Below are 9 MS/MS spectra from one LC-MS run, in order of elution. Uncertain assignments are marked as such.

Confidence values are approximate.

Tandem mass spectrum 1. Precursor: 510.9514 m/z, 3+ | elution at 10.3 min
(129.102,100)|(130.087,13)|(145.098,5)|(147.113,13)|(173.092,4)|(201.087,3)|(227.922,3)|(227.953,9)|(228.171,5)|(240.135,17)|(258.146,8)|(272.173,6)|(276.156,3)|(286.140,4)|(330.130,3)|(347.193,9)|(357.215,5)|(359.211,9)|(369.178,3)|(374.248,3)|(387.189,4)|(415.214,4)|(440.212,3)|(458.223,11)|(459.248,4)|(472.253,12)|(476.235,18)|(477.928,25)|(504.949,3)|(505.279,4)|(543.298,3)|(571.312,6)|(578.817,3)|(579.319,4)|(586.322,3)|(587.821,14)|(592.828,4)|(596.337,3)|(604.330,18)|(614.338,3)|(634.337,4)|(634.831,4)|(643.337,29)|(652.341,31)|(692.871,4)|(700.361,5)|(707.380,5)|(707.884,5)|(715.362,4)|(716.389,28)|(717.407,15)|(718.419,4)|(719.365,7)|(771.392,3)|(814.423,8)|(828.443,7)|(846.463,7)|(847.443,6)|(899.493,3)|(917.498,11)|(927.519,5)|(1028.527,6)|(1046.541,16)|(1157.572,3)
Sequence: KELENTVLELSQK
Est. probability: 90%
Could also be: n/a
Theoretical neutral mass: 1529.8301 Da; Precursor mass error: +1.5 ppm; Backbone bonds with an ion: 5 of 12; Species: Mus musculus; Measured neutral mass: 1529.832 Da
Peaks accounted for:
(129.102,100) <y1-H2O>|(130.087,13) <y1-NH3>|(145.098,5) <none>|(147.113,13) <y1>|(173.092,4) <y3-NH3^2+>|(201.087,3) <none>|(227.922,3) <none>|(227.953,9) <none>|(228.171,5) <none>|(240.135,17) <b2-H2O>|(258.146,8) <b2>|(272.173,6) <none>|(276.156,3) <none>|(286.140,4) <none>|(330.130,3) <none>|(347.193,9) <none>|(357.215,5) <none>|(359.211,9) <y6^2+>|(369.178,3) <none>|(374.248,3) <none>|(387.189,4) <none>|(415.214,4) <none>|(440.212,3) <none>|(458.223,11) <internal-LENT>|(459.248,4) <none>|(472.253,12) <none>|(476.235,18) <none>|(477.928,25) <none>|(504.949,3) <precursor-H2O^3+>|(505.279,4) <precursor-NH3^3+>|(543.298,3) <none>|(571.312,6) <none>|(578.817,3) <none>|(579.319,4) <none>|(586.322,3) <y5-H2O>|(587.821,14) <none>|(592.828,4) <none>|(596.337,3) <none>|(604.330,18) <y5>|(614.338,3) <none>|(634.337,4) <none>|(634.831,4) <none>|(643.337,29) <none>|(652.341,31) <none>|(692.871,4) <b12^2+>|(700.361,5) <none>|(707.380,5) <none>|(707.884,5) <none>|(715.362,4) <b6>|(716.389,28) <none>|(717.407,15) <y6>|(718.419,4) <none>|(719.365,7) <none>|(771.392,3) <none>|(814.423,8) <b7>|(828.443,7) <none>|(846.463,7) <none>|(847.443,6) <none>|(899.493,3) <none>|(917.498,11) <none>|(927.519,5) <b8>|(1028.527,6) <none>|(1046.541,16) <none>|(1157.572,3) <none>

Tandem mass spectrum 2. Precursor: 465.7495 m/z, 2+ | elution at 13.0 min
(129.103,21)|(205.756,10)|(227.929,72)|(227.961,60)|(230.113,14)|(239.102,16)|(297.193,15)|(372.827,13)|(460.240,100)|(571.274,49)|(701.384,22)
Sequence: AGTLQPSEK
Est. probability: 90%
Could also be: n/a
Theoretical neutral mass: 929.4818 Da; Precursor mass error: +2.8 ppm; Backbone bonds with an ion: 2 of 8; Measured neutral mass: 929.484 Da
Peaks accounted for:
(129.103,21) <y1-H2O>|(205.756,10) <none>|(227.929,72) <none>|(227.961,60) <none>|(230.113,14) <b3>|(239.102,16) <none>|(297.193,15) <none>|(372.827,13) <none>|(460.240,100) <y4>|(571.274,49) <y5-NH3>|(701.384,22) <y6>

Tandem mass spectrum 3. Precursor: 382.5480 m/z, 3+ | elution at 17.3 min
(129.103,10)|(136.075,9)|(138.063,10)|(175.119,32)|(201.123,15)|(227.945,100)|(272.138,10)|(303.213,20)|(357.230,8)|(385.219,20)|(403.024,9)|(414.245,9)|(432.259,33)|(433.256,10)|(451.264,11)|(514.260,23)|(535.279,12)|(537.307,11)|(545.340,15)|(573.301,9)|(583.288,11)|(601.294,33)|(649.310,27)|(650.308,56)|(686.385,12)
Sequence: DRIESLEKR
Est. probability: 99%
Could also be: n/a
Theoretical neutral mass: 1144.6200 Da; Precursor mass error: +1.9 ppm; Backbone bonds with an ion: 7 of 8; Measured neutral mass: 1144.622 Da
Peaks accounted for:
(129.103,10) <none>|(136.075,9) <none>|(138.063,10) <none>|(175.119,32) <y1>|(201.123,15) <internal-SL>|(227.945,100) <none>|(272.138,10) <b2>|(303.213,20) <y2>|(357.230,8) <a3>|(385.219,20) <b3>|(403.024,9) <none>|(414.245,9) <y3-H2O>|(432.259,33) <y3>|(433.256,10) <none>|(451.264,11) <none>|(514.260,23) <b4>|(535.279,12) <none>|(537.307,11) <none>|(545.340,15) <y4>|(573.301,9) <a5>|(583.288,11) <b5-H2O>|(601.294,33) <b5>|(649.310,27) <none>|(650.308,56) <none>|(686.385,12) <none>

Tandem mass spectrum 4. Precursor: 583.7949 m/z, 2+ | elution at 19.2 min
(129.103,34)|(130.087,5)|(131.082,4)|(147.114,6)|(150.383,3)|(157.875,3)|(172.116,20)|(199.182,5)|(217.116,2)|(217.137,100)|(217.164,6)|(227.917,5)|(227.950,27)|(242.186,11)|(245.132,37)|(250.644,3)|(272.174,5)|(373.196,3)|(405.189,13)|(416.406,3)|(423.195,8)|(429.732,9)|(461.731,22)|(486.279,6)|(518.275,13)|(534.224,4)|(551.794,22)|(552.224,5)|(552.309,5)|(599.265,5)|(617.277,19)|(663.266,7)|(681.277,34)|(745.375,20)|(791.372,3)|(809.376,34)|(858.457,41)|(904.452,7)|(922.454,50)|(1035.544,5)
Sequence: MILKEEM[+15.9949]EK
Est. probability: 99%
Could also be: n/a
Theoretical neutral mass: 1165.5723 Da; Precursor mass error: +2.5 ppm; Backbone bonds with an ion: 6 of 8; Measured neutral mass: 1165.575 Da
Peaks accounted for:
(129.103,34) <y1-H2O>|(130.087,5) <y1-NH3>|(131.082,4) <none>|(147.114,6) <y1>|(150.383,3) <none>|(157.875,3) <none>|(172.116,20) <none>|(199.182,5) <none>|(217.116,2) <none>|(217.137,100) <a2>|(217.164,6) <none>|(227.917,5) <none>|(227.950,27) <none>|(242.186,11) <internal-LK>|(245.132,37) <b2>|(250.644,3) <none>|(272.174,5) <none>|(373.196,3) <none>|(405.189,13) <y6^2+>|(416.406,3) <none>|(423.195,8) <y3>|(429.732,9) <y7-CH4SO^2+>|(461.731,22) <y7^2+>|(486.279,6) <y8-CH4SO^2+>|(518.275,13) <y8^2+>|(534.224,4) <y4-H2O>|(551.794,22) <precursor-CH4SO^2+>|(552.224,5) <none>|(552.309,5) <none>|(599.265,5) <none>|(617.277,19) <y5-CH4SO>|(663.266,7) <y5-H2O>|(681.277,34) <y5>|(745.375,20) <y6-CH4SO>|(791.372,3) <y6-H2O>|(809.376,34) <y6>|(858.457,41) <y7-CH4SO>|(904.452,7) <y7-H2O>|(922.454,50) <y7>|(1035.544,5) <y8>

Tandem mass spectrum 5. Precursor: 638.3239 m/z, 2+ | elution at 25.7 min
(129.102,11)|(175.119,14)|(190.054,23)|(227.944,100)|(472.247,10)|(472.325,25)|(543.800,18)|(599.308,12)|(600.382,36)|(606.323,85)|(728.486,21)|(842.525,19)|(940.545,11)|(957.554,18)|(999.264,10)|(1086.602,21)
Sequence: [+42.0106]-M[+15.9949]EDNKQLALR
Est. probability: 99%
Could also be: n/a
Theoretical neutral mass: 1274.6289 Da; Precursor mass error: +3.4 ppm; Backbone bonds with an ion: 7 of 9; Measured neutral mass: 1274.633 Da
Peaks accounted for:
(129.102,11) <none>|(175.119,14) <y1>|(190.054,23) <b1>|(227.944,100) <none>|(472.247,10) <none>|(472.325,25) <y4>|(543.800,18) <y9^2+>|(599.308,12) <none>|(600.382,36) <y5>|(606.323,85) <precursor-CH4SO^2+>|(728.486,21) <y6>|(842.525,19) <y7>|(940.545,11) <none>|(957.554,18) <y8>|(999.264,10) <none>|(1086.602,21) <y9>

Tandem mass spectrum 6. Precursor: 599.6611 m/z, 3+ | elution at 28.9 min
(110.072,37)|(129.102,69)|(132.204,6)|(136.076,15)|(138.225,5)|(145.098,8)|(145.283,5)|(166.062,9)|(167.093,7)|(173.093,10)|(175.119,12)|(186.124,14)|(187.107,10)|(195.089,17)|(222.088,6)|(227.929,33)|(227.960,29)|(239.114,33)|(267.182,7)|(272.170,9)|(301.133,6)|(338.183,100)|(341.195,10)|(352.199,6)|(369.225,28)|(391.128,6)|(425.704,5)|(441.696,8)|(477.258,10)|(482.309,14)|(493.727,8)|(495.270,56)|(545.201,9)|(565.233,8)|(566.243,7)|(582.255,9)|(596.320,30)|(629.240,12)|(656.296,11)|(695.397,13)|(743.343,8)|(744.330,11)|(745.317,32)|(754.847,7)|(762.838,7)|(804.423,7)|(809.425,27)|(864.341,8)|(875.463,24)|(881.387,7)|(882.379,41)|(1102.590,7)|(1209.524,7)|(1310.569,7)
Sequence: GKVVYEAGALNVTPGHGK
Est. probability: 90%
Could also be: n/a
Theoretical neutral mass: 1795.9581 Da; Precursor mass error: +1.9 ppm; Backbone bonds with an ion: 8 of 17; Measured neutral mass: 1795.961 Da
Peaks accounted for:
(110.072,37) <H immonium>|(129.102,69) <y1-H2O>|(132.204,6) <none>|(136.076,15) <Y immonium>|(138.225,5) <none>|(145.098,8) <none>|(145.283,5) <none>|(166.062,9) <none>|(167.093,7) <none>|(173.093,10) <none>|(175.119,12) <none>|(186.124,14) <b2>|(187.107,10) <y2-NH3>|(195.089,17) <none>|(222.088,6) <none>|(227.929,33) <none>|(227.960,29) <none>|(239.114,33) <none>|(267.182,7) <b3-H2O>|(272.170,9) <none>|(301.133,6) <none>|(338.183,100) <none>|(341.195,10) <y3>|(352.199,6) <none>|(369.225,28) <none>|(391.128,6) <none>|(425.704,5) <none>|(441.696,8) <none>|(477.258,10) <none>|(482.309,14) <none>|(493.727,8) <none>|(495.270,56) <y5>|(545.201,9) <none>|(565.233,8) <none>|(566.243,7) <none>|(582.255,9) <none>|(596.320,30) <y6>|(629.240,12) <none>|(656.296,11) <none>|(695.397,13) <y7>|(743.343,8) <none>|(744.330,11) <none>|(745.317,32) <none>|(754.847,7) <none>|(762.838,7) <none>|(804.423,7) <b8>|(809.425,27) <y8>|(864.341,8) <none>|(875.463,24) <b9>|(881.387,7) <none>|(882.379,41) <none>|(1102.590,7) <b11>|(1209.524,7) <none>|(1310.569,7) <none>

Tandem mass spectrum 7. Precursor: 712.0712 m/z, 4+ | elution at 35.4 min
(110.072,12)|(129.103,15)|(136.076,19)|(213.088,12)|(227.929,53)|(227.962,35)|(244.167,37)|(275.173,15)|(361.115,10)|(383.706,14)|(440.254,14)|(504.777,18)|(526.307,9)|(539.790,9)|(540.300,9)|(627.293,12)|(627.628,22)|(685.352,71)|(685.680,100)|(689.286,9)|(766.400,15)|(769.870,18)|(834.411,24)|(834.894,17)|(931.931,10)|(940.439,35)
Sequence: ASVC[+57.0215]AEAYNPDEEEDDAESRIIHPK
Est. probability: 60%
Could also be: n/a
Measured neutral mass: 2844.256 Da
Peaks accounted for:
(110.072,12) <H immonium>|(129.103,15) <y1-H2O>|(136.076,19) <Y immonium>|(213.088,12) <none>|(227.929,53) <none>|(227.962,35) <none>|(244.167,37) <y2>|(275.173,15) <none>|(361.115,10) <internal-C[+57.0215]AE>|(383.706,14) <none>|(440.254,14) <none>|(504.777,18) <none>|(526.307,9) <none>|(539.790,9) <none>|(540.300,9) <none>|(627.293,12) <y16^3+>|(627.628,22) <y16^3+ isotope>|(685.352,71) <none>|(685.680,100) <none>|(689.286,9) <b7>|(766.400,15) <none>|(769.870,18) <y13^2+>|(834.411,24) <y14^2+>|(834.894,17) <none>|(931.931,10) <y16-NH3^2+>|(940.439,35) <y16^2+>

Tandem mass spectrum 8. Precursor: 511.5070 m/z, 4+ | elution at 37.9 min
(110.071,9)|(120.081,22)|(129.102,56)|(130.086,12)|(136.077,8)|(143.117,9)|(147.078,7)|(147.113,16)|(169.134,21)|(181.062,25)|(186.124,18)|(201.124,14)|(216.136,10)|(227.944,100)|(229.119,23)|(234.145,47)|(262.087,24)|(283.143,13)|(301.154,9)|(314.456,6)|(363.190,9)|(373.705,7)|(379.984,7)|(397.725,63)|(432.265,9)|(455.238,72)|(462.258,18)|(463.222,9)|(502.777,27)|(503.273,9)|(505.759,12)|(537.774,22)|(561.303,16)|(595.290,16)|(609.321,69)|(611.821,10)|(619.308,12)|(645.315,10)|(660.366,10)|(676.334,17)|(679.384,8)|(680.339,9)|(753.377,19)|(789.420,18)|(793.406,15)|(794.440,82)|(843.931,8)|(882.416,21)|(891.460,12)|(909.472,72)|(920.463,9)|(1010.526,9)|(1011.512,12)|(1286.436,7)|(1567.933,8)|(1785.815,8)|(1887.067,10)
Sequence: NM[+15.9949]PVSFEVIKESGPPHMK
Est. probability: 90%
Could also be: n/a
Theoretical neutral mass: 2041.9965 Da; Precursor mass error: +1.2 ppm; Backbone bonds with an ion: 7 of 17; Measured neutral mass: 2041.999 Da
Peaks accounted for:
(110.071,9) <H immonium>|(120.081,22) <F immonium>|(129.102,56) <y1-H2O>|(130.086,12) <y1-NH3>|(136.077,8) <none>|(143.117,9) <none>|(147.078,7) <none>|(147.113,16) <y1>|(169.134,21) <none>|(181.062,25) <none>|(186.124,18) <none>|(201.124,14) <none>|(216.136,10) <none>|(227.944,100) <none>|(229.119,23) <none>|(234.145,47) <none>|(262.087,24) <b2>|(283.143,13) <none>|(301.154,9) <none>|(314.456,6) <none>|(363.190,9) <none>|(373.705,7) <none>|(379.984,7) <none>|(397.725,63) <none>|(432.265,9) <none>|(455.238,72) <none>|(462.258,18) <none>|(463.222,9) <internal-VSFE>|(502.777,27) <none>|(503.273,9) <none>|(505.759,12) <y9^2+>|(537.774,22) <none>|(561.303,16) <none>|(595.290,16) <none>|(609.321,69) <y5>|(611.821,10) <none>|(619.308,12) <none>|(645.315,10) <none>|(660.366,10) <none>|(676.334,17) <none>|(679.384,8) <none>|(680.339,9) <b12-H2O^2+>|(753.377,19) <y7>|(789.420,18) <none>|(793.406,15) <y14^2+>|(794.440,82) <none>|(843.931,8) <none>|(882.416,21) <y8>|(891.460,12) <y16^2+>|(909.472,72) <none>|(920.463,9) <none>|(1010.526,9) <y9>|(1011.512,12) <none>|(1286.436,7) <none>|(1567.933,8) <none>|(1785.815,8) <none>|(1887.067,10) <none>

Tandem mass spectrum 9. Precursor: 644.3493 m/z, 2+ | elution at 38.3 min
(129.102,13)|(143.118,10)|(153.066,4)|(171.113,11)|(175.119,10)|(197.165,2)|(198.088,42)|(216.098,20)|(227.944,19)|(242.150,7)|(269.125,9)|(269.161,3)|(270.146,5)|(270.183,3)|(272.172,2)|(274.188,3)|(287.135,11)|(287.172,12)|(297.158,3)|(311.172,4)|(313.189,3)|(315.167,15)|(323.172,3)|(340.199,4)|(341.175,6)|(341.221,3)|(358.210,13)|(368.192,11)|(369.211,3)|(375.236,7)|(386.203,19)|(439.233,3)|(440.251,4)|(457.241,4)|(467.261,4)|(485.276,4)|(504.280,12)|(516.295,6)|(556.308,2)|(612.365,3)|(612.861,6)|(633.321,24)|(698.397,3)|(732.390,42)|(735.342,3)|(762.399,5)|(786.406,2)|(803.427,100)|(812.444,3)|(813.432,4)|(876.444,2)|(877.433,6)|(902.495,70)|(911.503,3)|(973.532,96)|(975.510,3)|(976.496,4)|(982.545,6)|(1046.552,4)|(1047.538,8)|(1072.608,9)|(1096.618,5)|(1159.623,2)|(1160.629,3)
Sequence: GSAVAVAVEETVR
Est. probability: 99%
Could also be: n/a
Theoretical neutral mass: 1286.6830 Da; Precursor mass error: +0.8 ppm; Backbone bonds with an ion: 10 of 12; Measured neutral mass: 1286.684 Da
Peaks accounted for:
(129.102,13) <none>|(143.118,10) <internal-AV-CO>|(153.066,4) <none>|(171.113,11) <internal-AV>|(175.119,10) <y1>|(197.165,2) <none>|(198.088,42) <b3-H2O>|(216.098,20) <b3>|(227.944,19) <none>|(242.150,7) <internal-AVA>|(269.125,9) <none>|(269.161,3) <none>|(270.146,5) <none>|(270.183,3) <internal-VAV>|(272.172,2) <none>|(274.188,3) <y2>|(287.135,11) <none>|(287.172,12) <a4>|(297.158,3) <b4-H2O>|(311.172,4) <none>|(313.189,3) <none>|(315.167,15) <b4>|(323.172,3) <none>|(340.199,4) <none>|(341.175,6) <none>|(341.221,3) <internal-AVAV>|(358.210,13) <y3-NH3>|(368.192,11) <b5-H2O>|(369.211,3) <none>|(375.236,7) <y3>|(386.203,19) <b5>|(439.233,3) <none>|(440.251,4) <none>|(457.241,4) <none>|(467.261,4) <b6-H2O>|(485.276,4) <b6>|(504.280,12) <y4>|(516.295,6) <none>|(556.308,2) <b7>|(612.365,3) <none>|(612.861,6) <none>|(633.321,24) <y5>|(698.397,3) <none>|(732.390,42) <y6>|(735.342,3) <none>|(762.399,5) <none>|(786.406,2) <y7-NH3>|(803.427,100) <y7>|(812.444,3) <none>|(813.432,4) <none>|(876.444,2) <none>|(877.433,6) <none>|(902.495,70) <y8>|(911.503,3) <none>|(973.532,96) <y9>|(975.510,3) <none>|(976.496,4) <none>|(982.545,6) <none>|(1046.552,4) <none>|(1047.538,8) <none>|(1072.608,9) <y10>|(1096.618,5) <none>|(1159.623,2) <none>|(1160.629,3) <none>

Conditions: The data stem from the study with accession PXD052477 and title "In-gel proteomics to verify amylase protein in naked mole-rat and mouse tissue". Organisms in this study: Mus musculus and Heterocephalus glaber. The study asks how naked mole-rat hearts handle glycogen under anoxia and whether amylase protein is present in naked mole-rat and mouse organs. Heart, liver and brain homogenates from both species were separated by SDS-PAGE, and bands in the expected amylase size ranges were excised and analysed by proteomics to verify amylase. Sample conditions: extract: in-gel tryptic digest. Digestion was done with trypsin. Setup: Orbitrap Exploris 480, HCD.